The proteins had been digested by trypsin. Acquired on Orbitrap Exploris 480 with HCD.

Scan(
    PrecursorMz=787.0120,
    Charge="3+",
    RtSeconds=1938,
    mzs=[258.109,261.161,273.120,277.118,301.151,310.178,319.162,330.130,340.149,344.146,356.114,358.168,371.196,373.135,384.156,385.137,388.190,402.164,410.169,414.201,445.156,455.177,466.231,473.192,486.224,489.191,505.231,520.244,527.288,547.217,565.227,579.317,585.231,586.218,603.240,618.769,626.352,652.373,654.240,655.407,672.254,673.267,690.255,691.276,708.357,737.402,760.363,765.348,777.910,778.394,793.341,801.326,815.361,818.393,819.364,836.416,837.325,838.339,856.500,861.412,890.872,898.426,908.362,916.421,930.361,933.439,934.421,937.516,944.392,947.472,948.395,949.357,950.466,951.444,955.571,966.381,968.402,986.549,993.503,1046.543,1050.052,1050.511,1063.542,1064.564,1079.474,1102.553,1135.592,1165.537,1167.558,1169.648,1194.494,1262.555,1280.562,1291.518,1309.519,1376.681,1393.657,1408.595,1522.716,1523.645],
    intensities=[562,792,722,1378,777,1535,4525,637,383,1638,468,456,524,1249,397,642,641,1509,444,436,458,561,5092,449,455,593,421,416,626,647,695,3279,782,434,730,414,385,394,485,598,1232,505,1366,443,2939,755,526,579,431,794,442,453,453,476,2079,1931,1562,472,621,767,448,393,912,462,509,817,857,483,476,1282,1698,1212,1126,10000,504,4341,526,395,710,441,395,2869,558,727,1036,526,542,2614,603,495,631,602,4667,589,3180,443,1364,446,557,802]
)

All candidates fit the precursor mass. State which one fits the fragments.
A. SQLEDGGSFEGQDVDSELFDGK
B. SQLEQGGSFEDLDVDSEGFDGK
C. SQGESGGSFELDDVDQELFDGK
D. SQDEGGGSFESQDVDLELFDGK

C (SQGESGGSFELDDVDQELFDGK). How many b and y ions match? 5 for A, 3 for B, 21 for C and 4 for D.

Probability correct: 0.99
Assigned peaks: 951.444 (y(8)), 466.231 (y(4)), 1280.562 (y(11)), 319.162 (y(3)), 966.381 (b(10)), 579.317 (y(5)), 1309.519 (b(13)), 708.357 (y(6)), 1050.511 (y(9)), 1165.537 (y(10)), 836.416 (y(7)), 344.146 (internal LDD), 837.325 (b(9)), 402.164 (b(4)), 277.118 (internal FE), 1393.657 (y(12)), 373.135 (internal DQE), 672.254 (b(8)-H2O), 949.357 (b(10)-NH3), 1079.474 (b(11)), 934.421 (y(8)-NH3), 933.439 (y(8)-H2O), 261.161 (internal LF), 585.231 (b(7)-H2O), 301.151 (y(3)-H2O), 603.240 (b(7)), 273.120 (b(3)), 385.137 (b(4)-NH3), 330.130 (internal DDV), 1194.494 (b(12)), 1262.555 (y(11)-H2O), 489.191 (b(5)), 1291.518 (b(13)-H2O), 258.109 (internal QE), 1522.716 (y(13)), 371.196 (internal QEL), 818.393 (y(7)-H2O), 445.156 (internal DDVD), 486.224 (internal DQEL), 473.192 (internal ELDD), 1408.595 (b(14)), 586.218 (b(7)-NH3), 505.231 (internal FELD), 384.156 (b(4)-H2O)